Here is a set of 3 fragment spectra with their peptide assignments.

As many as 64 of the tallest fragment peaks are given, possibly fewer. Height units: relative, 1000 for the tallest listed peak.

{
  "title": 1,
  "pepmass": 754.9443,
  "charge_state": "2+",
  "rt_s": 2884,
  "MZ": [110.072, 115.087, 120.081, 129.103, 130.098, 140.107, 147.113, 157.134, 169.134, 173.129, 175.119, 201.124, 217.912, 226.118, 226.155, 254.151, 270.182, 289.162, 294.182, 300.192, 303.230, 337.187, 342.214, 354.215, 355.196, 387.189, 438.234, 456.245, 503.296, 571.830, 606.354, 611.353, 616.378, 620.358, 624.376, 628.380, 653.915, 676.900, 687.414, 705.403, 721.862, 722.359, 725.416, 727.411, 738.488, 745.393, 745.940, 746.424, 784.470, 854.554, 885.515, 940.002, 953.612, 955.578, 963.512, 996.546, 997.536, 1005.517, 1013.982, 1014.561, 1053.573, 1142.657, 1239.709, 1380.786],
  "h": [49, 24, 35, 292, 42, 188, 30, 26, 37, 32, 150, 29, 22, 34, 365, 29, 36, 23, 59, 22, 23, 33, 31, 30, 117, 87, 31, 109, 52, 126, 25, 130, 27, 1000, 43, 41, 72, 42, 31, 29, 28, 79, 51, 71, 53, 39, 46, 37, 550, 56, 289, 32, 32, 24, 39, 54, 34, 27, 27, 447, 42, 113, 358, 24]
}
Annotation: {"y1 +R": 175.119, "y2 +N": 289.162, "y4 +TI": 503.296, "y5 +L": 616.378, "y6 +A": 687.414, "y7 +P": 784.470, "y8 +T": 885.515, "y9 +E": 1014.561, "y10 +K": 1142.657, "y10^2": 571.830, "y11 +P": 1239.709, "y11^2": 620.358, "y12^2 +I": 676.900, "y13^2 +G": 705.403, "b3 +VGI": 270.182, "b6 +PKE": 624.376, "b7 +T": 725.416, "y9-H2O": 996.546, "y9-NH3": 997.536, "y11-H2O^2": 611.353, "a2": 129.103, "parent-H2O^2": 745.940, "parent-NH3^2": 746.424, "internal PK": 226.155, "internal PKE-H2O": 337.187, "internal PKE": 355.196, "internal PKET": 456.245}
Candidate: VGIPKETPALTINR
Assignment confidence: 99%
Matched intensity: 74%
Protein: 3-ketoacyl-CoA thiolase, mitochondrial (ACAA2, P42765)
Taxon: Homo sapiens

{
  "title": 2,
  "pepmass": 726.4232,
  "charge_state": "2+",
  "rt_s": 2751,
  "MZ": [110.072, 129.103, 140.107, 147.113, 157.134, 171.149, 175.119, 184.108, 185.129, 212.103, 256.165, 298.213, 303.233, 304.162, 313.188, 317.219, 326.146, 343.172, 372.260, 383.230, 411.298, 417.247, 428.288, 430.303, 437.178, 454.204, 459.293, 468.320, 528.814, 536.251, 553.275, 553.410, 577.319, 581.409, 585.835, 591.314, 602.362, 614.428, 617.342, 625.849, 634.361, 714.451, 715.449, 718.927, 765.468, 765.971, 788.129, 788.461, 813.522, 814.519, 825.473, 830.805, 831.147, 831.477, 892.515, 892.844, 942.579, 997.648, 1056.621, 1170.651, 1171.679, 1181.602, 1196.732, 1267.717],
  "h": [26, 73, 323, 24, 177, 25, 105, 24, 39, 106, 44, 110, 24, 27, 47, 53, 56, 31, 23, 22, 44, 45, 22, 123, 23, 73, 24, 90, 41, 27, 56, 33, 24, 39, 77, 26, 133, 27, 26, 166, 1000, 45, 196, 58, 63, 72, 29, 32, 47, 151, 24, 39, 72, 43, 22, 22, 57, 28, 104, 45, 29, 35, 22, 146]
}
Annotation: {"y1 +R": 175.119, "y2 +E": 304.162, "y3 +I": 417.247, "y5 +GK": 602.362, "y6 +L": 715.449, "y7 +V": 814.519, "y8 +Q": 942.579, "y9 +N": 1056.621, "y9^2": 528.814, "y10^2 +N": 585.835, "y11 +P": 1267.717, "y11^2": 634.361, "b2 +AI": 185.129, "y10-NH3^2": 577.319, "y11-NH3^2": 625.849, "a2": 157.134, "internal PN-CO": 184.108, "internal PN": 212.103, "internal PNN": 326.146, "internal PNNQ": 454.204, "internal PNNQV": 553.275}
Candidate: AIPNNQVLGKIER
Assignment confidence: 99%
Matched intensity: 58%
Protein: Endothelial differentiation-related factor 1 (EDF1, O60869)
Taxon: Homo sapiens

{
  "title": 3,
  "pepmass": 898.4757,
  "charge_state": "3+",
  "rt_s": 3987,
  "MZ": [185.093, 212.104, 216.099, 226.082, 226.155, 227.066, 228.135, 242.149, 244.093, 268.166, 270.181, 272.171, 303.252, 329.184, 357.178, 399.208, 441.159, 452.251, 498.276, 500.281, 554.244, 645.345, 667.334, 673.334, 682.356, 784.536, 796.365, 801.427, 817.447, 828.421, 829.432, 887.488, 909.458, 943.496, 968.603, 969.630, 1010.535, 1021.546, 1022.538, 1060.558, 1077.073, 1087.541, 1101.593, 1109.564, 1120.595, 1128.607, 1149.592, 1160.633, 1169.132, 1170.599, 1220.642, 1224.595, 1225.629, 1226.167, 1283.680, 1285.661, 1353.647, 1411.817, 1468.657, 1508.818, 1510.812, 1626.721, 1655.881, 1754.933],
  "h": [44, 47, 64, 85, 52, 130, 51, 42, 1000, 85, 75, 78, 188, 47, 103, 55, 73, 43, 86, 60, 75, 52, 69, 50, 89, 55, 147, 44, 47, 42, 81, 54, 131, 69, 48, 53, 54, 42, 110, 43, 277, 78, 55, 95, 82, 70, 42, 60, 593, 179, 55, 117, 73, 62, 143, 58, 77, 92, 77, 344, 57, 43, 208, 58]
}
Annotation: {"y5": 673.334, "y9": 1087.541, "y11 +PV": 1283.680, "y13 +PK": 1508.818, "y14 +F": 1655.881, "y15 +V": 1754.933, "y16^2 +M": 943.496, "y19^2 +PGL": 1077.073, "y20^2 +S": 1120.595, "y21^2 +P": 1169.132, "y22^3 +I": 817.447, "b2 +DQ": 244.093, "b3 +I": 357.178, "b2-H2O": 226.082, "b2-NH3": 227.066, "a2": 216.099, "a3": 329.184, "internal PS": 185.093, "internal PK": 226.155, "internal QI": 242.149, "internal PGL": 268.166, "internal PGLM": 399.208, "internal PSPGL": 452.251, "internal PGLMV": 498.276, "internal PGLMVF": 645.345}
Candidate: DQIPSPGLMVFPKPVTALEYTFSR
Assignment confidence: 90%
Matched intensity: 57%
Protein: Sodium/potassium-transporting ATPase subunit beta-3 (ATP1B3, P54709)
Taxon: Homo sapiens

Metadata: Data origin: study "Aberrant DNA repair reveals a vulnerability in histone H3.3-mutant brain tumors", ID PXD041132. Species sampled: Homo sapiens. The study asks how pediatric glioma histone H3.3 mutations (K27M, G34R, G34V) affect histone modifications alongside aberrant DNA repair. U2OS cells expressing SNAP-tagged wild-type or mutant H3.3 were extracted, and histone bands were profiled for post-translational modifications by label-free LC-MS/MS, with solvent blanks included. Conditions of this sample: strain: U2OS; material: cells (histone gel bands from total extract). Proteins were subjected to digestion with trypsin. Mass spectrometer Q Exactive HF, fragmentation HCD.